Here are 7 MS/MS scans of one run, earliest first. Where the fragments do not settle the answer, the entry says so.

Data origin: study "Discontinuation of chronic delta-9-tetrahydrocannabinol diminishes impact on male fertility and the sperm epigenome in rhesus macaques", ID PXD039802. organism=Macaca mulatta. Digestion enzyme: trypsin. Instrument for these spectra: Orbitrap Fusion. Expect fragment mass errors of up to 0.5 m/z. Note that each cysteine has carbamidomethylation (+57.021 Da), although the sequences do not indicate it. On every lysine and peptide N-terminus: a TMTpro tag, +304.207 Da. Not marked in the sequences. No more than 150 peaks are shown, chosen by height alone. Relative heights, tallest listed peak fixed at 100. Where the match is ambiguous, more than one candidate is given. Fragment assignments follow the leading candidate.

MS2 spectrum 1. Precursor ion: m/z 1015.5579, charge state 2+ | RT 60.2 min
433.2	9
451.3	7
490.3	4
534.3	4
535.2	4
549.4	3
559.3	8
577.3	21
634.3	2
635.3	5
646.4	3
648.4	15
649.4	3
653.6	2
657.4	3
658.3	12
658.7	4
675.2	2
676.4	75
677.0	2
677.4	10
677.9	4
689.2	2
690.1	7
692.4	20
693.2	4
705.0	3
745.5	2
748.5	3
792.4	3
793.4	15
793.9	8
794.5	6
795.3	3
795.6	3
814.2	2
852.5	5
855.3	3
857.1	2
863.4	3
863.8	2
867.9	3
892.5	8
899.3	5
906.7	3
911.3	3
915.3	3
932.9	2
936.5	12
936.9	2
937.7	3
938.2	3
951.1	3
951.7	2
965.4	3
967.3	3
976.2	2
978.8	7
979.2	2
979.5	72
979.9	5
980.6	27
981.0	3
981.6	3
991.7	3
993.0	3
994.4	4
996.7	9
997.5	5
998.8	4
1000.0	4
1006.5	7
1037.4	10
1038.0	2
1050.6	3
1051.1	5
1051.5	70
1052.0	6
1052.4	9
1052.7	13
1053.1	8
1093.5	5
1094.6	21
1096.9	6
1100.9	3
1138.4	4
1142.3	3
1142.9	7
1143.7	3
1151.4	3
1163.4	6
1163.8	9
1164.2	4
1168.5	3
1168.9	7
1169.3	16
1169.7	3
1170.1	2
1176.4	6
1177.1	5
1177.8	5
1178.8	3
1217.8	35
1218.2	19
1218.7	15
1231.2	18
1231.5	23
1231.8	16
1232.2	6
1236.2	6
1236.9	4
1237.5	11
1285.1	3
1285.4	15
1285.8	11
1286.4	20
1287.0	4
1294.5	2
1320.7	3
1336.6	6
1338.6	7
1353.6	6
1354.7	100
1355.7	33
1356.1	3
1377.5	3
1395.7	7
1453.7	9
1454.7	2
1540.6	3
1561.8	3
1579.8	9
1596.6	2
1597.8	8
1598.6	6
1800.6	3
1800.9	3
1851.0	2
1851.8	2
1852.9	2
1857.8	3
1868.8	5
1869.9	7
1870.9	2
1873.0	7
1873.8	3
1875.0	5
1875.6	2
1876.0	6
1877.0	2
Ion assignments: none made
Leading candidate: none found

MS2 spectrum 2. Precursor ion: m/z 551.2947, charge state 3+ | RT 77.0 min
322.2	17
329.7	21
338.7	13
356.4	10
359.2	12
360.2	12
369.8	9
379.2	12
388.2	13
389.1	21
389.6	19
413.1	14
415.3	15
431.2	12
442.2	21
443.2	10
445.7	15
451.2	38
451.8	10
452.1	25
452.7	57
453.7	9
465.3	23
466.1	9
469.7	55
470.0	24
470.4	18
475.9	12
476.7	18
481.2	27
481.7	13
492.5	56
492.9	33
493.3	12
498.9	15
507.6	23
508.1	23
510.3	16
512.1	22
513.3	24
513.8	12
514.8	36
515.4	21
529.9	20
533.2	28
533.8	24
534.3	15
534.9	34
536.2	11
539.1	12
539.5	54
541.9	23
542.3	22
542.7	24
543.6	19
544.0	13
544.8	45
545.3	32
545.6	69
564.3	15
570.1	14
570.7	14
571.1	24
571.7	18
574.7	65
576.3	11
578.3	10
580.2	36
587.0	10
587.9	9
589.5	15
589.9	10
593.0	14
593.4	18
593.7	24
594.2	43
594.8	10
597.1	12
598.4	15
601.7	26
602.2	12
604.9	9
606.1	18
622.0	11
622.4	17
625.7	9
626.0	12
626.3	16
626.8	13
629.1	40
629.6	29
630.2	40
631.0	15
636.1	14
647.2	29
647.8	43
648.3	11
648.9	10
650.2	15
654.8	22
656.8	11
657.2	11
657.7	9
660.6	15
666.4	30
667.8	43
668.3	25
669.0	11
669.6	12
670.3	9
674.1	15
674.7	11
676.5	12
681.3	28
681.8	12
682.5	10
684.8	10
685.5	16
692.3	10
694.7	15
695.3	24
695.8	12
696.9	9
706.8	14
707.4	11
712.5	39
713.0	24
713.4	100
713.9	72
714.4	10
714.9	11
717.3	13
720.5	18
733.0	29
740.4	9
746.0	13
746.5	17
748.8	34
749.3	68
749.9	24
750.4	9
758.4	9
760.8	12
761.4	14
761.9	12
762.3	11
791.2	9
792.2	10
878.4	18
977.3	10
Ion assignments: y(1)+ 451.2 | y(3)+ 717.3 | y(7)++ 594.2 | b(1)+ 465.3 | b(4)+ 878.4
Leading candidate: CPRCGEHK - very weak

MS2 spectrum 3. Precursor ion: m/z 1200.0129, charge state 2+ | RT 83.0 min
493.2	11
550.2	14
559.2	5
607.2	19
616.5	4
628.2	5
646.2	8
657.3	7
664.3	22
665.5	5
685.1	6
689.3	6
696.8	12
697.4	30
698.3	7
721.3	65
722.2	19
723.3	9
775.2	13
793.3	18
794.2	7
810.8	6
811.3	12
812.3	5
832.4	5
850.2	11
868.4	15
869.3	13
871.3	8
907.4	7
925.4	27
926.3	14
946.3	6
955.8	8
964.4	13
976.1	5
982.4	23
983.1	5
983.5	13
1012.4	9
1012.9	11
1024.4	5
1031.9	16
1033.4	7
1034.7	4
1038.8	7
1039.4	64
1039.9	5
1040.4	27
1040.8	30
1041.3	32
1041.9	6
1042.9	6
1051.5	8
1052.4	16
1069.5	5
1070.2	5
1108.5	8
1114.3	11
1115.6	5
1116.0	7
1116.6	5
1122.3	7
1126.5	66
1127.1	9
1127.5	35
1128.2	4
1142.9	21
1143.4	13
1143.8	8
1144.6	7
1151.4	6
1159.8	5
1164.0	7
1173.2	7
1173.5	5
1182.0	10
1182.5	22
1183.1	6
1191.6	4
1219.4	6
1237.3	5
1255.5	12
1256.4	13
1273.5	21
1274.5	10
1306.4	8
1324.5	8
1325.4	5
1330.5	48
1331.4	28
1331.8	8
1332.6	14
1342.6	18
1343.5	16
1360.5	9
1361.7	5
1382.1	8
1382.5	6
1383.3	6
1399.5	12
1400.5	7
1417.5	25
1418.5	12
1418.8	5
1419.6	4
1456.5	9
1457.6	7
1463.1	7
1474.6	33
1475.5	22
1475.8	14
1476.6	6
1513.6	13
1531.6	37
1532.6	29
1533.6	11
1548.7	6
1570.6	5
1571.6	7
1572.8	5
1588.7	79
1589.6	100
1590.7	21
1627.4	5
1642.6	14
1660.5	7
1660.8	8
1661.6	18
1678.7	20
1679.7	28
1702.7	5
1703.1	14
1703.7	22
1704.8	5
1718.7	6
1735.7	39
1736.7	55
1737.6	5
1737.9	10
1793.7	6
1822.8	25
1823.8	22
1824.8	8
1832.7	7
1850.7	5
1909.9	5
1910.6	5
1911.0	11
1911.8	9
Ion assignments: none made
Leading candidate: not identified

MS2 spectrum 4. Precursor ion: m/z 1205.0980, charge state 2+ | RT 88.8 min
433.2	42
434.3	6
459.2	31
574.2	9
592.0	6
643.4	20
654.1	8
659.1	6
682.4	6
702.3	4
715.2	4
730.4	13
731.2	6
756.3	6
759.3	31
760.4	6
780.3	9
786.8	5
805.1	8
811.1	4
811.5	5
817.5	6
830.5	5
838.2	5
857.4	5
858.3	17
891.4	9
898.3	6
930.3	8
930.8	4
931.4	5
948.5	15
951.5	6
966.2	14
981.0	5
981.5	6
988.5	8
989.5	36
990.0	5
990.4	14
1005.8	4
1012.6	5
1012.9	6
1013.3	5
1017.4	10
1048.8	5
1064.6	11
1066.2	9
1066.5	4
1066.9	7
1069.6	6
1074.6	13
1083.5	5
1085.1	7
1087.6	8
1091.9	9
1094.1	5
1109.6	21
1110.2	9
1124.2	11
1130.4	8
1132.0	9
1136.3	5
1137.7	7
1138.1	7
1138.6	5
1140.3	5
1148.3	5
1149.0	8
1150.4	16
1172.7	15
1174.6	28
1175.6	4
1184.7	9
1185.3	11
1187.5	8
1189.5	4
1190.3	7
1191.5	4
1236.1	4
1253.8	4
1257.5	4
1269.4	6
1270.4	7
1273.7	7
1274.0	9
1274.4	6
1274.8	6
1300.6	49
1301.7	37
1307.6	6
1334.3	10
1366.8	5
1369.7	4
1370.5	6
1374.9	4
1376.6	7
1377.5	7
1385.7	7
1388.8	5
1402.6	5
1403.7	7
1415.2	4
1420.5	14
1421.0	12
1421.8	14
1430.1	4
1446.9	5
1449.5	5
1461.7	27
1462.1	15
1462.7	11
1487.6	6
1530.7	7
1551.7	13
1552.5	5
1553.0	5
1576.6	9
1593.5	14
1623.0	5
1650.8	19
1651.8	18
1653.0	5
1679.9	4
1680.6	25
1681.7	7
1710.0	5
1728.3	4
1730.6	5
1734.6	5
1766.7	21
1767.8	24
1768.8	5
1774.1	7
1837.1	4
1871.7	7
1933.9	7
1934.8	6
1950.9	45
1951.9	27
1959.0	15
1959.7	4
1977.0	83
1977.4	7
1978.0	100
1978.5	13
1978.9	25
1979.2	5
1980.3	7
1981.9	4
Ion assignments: none made
Leading candidate: unknown

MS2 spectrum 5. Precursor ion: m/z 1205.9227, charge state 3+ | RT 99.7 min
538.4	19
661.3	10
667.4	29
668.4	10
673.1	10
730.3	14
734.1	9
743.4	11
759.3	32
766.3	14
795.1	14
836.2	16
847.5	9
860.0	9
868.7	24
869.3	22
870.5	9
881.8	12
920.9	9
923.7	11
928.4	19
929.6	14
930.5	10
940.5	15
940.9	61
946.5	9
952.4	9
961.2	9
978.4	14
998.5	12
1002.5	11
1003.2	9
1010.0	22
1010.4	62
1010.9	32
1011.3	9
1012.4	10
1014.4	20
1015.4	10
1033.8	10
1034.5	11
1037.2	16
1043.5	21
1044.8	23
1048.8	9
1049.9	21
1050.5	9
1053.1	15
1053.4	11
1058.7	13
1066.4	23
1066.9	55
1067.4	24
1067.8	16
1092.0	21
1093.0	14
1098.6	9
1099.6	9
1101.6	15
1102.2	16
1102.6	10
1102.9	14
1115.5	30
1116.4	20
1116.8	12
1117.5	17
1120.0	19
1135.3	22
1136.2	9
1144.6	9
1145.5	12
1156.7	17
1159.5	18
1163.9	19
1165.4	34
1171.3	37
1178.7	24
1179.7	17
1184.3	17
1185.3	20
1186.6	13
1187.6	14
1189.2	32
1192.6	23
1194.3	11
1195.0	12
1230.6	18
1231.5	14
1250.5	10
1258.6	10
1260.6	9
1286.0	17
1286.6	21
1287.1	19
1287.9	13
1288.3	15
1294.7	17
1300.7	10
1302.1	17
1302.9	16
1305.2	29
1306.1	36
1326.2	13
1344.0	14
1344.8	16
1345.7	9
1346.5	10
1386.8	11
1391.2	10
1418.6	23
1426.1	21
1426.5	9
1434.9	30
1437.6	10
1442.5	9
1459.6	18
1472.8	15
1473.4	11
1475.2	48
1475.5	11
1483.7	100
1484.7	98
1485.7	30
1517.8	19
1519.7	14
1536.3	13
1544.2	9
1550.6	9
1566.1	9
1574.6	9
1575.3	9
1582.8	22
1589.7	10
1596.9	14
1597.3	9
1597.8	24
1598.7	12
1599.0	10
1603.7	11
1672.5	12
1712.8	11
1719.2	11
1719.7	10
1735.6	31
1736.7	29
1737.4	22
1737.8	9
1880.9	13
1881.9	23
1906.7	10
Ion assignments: none made
Leading candidate: unassigned

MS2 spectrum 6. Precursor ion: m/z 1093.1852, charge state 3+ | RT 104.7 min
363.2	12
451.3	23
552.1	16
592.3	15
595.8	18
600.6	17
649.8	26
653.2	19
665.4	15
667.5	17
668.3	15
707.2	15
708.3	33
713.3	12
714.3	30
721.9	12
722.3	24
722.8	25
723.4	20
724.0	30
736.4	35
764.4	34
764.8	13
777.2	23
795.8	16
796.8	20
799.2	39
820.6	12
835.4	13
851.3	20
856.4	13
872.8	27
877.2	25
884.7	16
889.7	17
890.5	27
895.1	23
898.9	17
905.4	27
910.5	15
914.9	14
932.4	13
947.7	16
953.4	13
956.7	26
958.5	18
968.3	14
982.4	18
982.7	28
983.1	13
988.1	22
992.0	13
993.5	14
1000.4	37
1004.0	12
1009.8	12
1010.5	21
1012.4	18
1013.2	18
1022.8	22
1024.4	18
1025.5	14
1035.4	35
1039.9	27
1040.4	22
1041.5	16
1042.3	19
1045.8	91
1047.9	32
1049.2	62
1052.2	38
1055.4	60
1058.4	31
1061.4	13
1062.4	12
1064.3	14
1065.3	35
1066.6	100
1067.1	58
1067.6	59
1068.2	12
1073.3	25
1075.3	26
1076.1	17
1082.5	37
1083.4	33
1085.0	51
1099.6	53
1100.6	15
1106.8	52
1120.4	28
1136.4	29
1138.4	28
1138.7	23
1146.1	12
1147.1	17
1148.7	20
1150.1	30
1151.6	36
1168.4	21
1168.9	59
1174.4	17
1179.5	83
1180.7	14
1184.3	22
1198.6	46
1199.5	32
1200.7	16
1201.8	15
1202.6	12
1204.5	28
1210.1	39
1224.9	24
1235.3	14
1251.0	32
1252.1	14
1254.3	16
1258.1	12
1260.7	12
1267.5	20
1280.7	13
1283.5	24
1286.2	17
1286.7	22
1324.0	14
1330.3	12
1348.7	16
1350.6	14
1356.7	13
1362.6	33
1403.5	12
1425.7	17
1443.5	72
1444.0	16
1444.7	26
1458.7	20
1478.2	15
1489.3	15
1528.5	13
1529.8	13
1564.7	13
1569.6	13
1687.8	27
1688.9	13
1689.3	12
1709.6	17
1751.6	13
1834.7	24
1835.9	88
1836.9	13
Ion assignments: none made
Leading candidate: unassigned

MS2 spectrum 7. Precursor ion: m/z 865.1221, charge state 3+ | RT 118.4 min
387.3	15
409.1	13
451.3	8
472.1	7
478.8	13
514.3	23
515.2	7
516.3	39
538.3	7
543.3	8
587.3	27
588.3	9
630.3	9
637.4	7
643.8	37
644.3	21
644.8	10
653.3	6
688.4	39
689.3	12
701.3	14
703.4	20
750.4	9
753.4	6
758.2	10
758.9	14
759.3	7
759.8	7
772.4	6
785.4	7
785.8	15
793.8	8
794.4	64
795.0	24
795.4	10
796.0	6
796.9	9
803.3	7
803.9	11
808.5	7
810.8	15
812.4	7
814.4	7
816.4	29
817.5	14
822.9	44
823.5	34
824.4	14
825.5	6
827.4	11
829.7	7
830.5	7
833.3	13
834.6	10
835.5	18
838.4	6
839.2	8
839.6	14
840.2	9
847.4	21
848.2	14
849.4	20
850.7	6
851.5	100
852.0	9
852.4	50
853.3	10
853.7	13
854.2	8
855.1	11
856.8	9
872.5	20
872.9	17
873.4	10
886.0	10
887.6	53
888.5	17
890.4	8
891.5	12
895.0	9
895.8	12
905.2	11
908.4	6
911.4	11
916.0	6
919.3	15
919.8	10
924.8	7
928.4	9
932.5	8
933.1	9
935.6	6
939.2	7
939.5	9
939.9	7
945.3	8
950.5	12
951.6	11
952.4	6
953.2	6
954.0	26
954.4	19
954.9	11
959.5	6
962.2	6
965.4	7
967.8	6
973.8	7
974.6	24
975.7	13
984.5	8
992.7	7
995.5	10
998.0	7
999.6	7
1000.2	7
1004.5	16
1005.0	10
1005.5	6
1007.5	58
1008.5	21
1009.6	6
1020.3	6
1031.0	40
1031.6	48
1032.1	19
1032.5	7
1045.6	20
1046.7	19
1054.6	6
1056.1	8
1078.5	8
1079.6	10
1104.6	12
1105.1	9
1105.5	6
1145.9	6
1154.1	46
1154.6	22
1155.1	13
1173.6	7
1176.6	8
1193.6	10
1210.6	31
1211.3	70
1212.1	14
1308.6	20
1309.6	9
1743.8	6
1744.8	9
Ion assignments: none made
Leading candidate: unknown